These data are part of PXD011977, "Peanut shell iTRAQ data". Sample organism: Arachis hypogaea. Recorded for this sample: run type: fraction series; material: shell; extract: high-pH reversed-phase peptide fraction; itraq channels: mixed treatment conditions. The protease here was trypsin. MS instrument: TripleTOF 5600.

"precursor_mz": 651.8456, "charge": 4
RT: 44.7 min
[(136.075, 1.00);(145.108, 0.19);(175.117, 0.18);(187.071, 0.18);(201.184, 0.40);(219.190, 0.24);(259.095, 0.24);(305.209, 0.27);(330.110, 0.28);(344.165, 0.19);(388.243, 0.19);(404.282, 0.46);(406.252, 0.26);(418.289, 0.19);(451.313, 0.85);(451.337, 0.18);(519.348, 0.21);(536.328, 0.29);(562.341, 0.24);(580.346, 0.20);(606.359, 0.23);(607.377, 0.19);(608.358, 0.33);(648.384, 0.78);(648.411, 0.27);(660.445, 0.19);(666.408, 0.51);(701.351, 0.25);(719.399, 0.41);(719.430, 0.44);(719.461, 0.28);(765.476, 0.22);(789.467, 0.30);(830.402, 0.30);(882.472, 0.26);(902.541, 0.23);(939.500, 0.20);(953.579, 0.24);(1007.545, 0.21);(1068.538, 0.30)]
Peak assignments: 451.313 is y1 | 666.408 is y3 | 765.476 is y4 | 406.252 is b1 | 519.348 is b2 | 648.384 is b3 | 719.430 is b4 | 882.472 is b5 | 939.500 is b6 | 1068.538 is b7 | 562.341 is y2-NH3 | 648.411 is y3-H2O | 1007.545 is y7-NH3 | 187.071 is int GE | 136.075 is imm(Y) | 305.209 is intact tag
Assignment: [iTRAQ8plex]-TIEAYGEAVNDLATSVSQK[iTRAQ8plex] - high, 99%
Modified residues: an iTRAQ 8-plex tag on the N-terminus and an iTRAQ 8-plex tag on K19
Elemental formula: C99[13C]14H186N28[15N]2O39
Calculated monoisotopic mass: 2603.3904 Da
Mass error: -14.2 ppm
Observed mass: 2603.353 Da
Order not shown by the fragments: A8-S15, S17-Q18